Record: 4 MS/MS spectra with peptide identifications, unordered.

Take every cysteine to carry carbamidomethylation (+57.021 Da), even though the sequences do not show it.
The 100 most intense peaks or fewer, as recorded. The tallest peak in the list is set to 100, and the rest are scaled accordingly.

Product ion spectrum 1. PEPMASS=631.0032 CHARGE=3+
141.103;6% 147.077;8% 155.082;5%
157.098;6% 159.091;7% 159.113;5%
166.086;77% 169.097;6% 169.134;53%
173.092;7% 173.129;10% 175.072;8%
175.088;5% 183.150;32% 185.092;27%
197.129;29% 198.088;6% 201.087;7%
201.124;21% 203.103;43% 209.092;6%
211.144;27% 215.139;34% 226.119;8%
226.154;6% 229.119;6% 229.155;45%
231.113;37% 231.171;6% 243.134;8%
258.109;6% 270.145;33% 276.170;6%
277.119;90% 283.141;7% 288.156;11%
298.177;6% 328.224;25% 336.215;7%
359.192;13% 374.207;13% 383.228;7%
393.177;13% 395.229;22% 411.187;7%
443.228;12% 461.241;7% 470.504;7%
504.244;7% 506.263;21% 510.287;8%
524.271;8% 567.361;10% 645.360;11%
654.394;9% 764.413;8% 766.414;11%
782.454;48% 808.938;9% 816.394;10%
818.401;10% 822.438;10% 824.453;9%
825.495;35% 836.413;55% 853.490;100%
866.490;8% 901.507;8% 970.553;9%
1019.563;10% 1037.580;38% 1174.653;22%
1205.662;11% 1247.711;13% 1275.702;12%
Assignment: TPRVLSQAPSPLYSVEF
P(correct): 0.90
Modifications: none
Monoisotopic mass: 1889.9887 Da
Protein's organism: Mus musculus
Measured neutral mass: 1889.988 Da
Stretches of unproven order: T1-L5, P9-S10, P11-L12, Y13-E16
Fragment matches: 166.086: y1; 277.119: y2-H2O; 298.177: internal SPL; 374.207: internal PLY; 395.229: internal PSPL; 461.241: internal SPLY; 510.287: b10-H2O++; 567.361: b5; 654.394: b6; 782.454: b7; 825.495: a8; 836.413: y7-H2O; 853.490: b8; 1019.563: b10-H2O; 1037.580: b10; 1247.711: b12

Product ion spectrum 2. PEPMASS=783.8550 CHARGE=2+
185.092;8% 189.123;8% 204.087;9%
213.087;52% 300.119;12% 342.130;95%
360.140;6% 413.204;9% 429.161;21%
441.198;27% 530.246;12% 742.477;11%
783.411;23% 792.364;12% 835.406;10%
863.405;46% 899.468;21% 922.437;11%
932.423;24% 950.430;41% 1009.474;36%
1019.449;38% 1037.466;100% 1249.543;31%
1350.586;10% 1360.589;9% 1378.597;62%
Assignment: ENRTYQASSPDEVA
P(correct): 0.90
Modifications: none
Monoisotopic mass: 1565.6958 Da
Protein's organism: Mus musculus
Measured neutral mass: 1565.695 Da
Stretches of unproven order: E1-Q6, P10-D11, V13-A14
Fragment matches: 185.092: internal SP; 189.123: y2; 213.087: internal PD; 300.119: internal SPD; 342.130: internal PDE; 429.161: internal SPDE; 441.198: internal PDEV; 530.246: y5; 792.364: b6; 835.406: a7; 863.405: b7; 922.437: a8; 932.423: b8-H2O; 950.430: b8; 1009.474: a9; 1019.449: b9-H2O; 1037.466: b9; 1249.543: b11; 1350.586: a12; 1360.589: b12-H2O; 1378.597: b12

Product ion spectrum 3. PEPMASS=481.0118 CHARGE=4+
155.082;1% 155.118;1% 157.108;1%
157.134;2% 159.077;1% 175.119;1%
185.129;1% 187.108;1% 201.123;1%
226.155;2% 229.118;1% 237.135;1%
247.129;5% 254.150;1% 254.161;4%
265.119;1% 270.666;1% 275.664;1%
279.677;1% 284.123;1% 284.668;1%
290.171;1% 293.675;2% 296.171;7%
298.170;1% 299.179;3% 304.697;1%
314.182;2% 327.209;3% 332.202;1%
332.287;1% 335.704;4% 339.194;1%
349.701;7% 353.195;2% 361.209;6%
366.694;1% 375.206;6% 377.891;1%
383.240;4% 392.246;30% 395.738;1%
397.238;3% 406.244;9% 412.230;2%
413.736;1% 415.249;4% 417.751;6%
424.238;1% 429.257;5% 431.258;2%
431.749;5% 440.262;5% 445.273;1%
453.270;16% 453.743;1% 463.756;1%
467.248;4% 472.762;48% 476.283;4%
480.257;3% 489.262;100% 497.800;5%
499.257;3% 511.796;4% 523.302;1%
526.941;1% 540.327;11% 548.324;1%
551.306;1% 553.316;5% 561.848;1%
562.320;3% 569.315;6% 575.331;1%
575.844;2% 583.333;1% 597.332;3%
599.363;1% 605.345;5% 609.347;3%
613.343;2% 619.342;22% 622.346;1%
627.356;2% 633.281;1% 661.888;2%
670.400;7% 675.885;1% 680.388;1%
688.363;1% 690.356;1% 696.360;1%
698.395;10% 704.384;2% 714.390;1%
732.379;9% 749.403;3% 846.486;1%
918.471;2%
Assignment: RRATTYIDPRTGKSALD
P(correct): 0.90
Modifications: none
Monoisotopic mass: 1920.0177 Da
Protein's organism: Mus musculus
Measured neutral mass: 1920.018 Da
Stretches of unproven order: A3-T5, R10-A15, L16-D17
Fragment matches: 157.108: b2++; 157.134: internal AL-CO; 159.077: internal TG; 185.129: internal AL; 229.118: y2-H2O; 247.129: y2; 254.161: internal PR; 265.119: internal TY; 284.668: b5-H2O++; 293.675: b5++; 366.694: b6-NH3++; 375.206: b6++; 412.230: internal PRTG; 424.238: y8++; 431.749: b7++; 463.756: y9-H2O++; 472.762: y9++; 489.262: b8++; 540.327: internal PRTGK; 569.315: b5-NH3; 627.356: internal PRTGKS; 732.379: b6-NH3; 749.403: b6

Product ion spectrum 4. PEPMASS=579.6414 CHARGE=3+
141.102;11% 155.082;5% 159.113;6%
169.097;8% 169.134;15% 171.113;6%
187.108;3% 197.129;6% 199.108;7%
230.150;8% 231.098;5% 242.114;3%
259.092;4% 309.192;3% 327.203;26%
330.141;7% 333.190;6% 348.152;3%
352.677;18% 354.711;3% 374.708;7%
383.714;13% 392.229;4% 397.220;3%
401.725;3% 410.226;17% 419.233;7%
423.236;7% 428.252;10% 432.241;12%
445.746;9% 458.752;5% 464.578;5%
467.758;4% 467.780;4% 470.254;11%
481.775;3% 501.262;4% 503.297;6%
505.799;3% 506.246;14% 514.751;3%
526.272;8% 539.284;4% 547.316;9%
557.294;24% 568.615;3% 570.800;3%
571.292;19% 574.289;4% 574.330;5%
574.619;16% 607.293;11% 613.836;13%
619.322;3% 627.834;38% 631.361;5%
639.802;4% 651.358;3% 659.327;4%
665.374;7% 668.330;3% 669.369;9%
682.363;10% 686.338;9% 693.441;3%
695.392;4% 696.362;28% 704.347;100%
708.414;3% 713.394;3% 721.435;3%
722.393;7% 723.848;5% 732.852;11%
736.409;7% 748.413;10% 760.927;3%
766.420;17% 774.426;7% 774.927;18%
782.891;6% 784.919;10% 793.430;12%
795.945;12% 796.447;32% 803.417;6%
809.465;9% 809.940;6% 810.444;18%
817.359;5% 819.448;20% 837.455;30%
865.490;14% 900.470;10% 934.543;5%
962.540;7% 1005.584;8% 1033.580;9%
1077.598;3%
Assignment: APGSPRAVTPVPTKTEE
P(correct): 0.90
Modifications: none
Monoisotopic mass: 1735.9105 Da
Protein's organism: Mus musculus
Measured neutral mass: 1735.902 Da
Stretches of unproven order: A1-P2, G3-V8, K14-E17
Fragment matches: 141.102: a2; 169.097: b2; 242.114: internal PGS; 259.092: y2-H2O; 309.192: internal PTK-H2O; 327.203: internal PTK; 352.677: y6++; 410.226: b9-H2O++; 419.233: b9++; 428.252: internal PTKT; 458.752: b10-H2O++; 467.758: b10++; 501.262: y9++; 506.246: y4; 557.294: internal PTKTE; 607.293: y5; 686.338: y6-H2O; 704.347: y6; 708.414: a8; 736.409: b8; 784.919: y15++; 803.417: y7; 809.465: a9; 819.448: b9-H2O; 837.455: b9; 900.470: y8; 1005.584: a11; 1033.580: b11

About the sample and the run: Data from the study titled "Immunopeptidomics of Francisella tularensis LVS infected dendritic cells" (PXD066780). The peptides went into the measurement without being digested by a protease. Acquisition instrument: Q Exactive.